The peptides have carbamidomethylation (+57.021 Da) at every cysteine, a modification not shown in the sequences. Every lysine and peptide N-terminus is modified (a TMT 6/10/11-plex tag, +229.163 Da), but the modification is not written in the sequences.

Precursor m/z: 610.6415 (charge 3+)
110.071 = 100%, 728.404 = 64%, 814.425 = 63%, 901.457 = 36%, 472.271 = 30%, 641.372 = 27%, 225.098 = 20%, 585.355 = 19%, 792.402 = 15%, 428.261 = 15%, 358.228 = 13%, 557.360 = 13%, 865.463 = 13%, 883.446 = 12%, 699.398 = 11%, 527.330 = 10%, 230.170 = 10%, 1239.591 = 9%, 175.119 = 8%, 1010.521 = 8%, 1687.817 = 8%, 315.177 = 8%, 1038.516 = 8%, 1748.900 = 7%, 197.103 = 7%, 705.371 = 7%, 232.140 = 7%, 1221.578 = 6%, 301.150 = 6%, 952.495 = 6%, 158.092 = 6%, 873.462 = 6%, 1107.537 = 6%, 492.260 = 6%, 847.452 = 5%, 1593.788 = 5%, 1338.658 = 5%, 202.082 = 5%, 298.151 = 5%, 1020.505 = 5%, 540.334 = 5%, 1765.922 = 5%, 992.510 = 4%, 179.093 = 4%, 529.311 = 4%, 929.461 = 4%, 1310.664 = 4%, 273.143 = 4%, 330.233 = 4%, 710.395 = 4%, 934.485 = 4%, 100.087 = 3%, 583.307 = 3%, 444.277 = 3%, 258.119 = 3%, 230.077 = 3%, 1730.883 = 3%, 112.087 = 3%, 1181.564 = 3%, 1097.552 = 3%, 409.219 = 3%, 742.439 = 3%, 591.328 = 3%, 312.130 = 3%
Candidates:
1) QNINDSHSNVIM(+15.99)GR: firm
Mods: oxidation on M12
Molecular formula: C71[13C]4H125N24[15N]O26S
Error: -1.4 ppm
Cleavages seen: 12 of 13
Ions assigned:
110.071 → imm. H
112.087 → imm. R-NH3
158.092 → y1-NH3
175.119 → y1
197.103 → int. SH-CO
202.082 → int. SN
225.098 → int. SH
230.077 → int. ND
230.170 → whole tag
232.140 → y2
301.150 → int. SNV
312.130 → int. SHS
315.177 → y3-CH4SO
330.233 → a1
358.228 → b1
428.261 → y4-CH4SO
444.277 → a2
472.271 → b2
492.260 → y4
527.330 → y5-CH4SO
557.360 → a3
585.355 → b3
591.328 → y5
641.372 → y6-CH4SO
699.398 → b4
705.371 → y6
728.404 → y7-CH4SO
792.402 → y7
814.425 → b5
865.463 → y8-CH4SO
873.462 → a6
883.446 → b6-H2O
901.457 → b6
929.461 → y8
952.495 → y9-CH4SO
1010.521 → a7
1020.505 → b7-H2O
1038.516 → b7
1107.537 → b8-H2O
1181.564 → y11-CH4SO
1221.578 → b9-H2O
1239.591 → b9
1310.664 → a10
1338.658 → b10

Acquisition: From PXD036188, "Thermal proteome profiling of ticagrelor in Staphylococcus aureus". The sample analysed here came from Staphylococcus aureus. Two-dimensional thermal proteome profiling (temperature and ticagrelor concentration) was used to find proteins whose stability or abundance changes when Staphylococcus aureus lysate or live cells are exposed to the antiplatelet drug ticagrelor. This was part of a study of drug combinations in Gram-positive bacteria, where ticagrelor synergised with cationic antibiotics. Sample details: tmt mix: ticagrelor doses and temperatures (2D thermal proteome profiling). Proteins were digested with trypsin. Analysis was carried out on Q Exactive.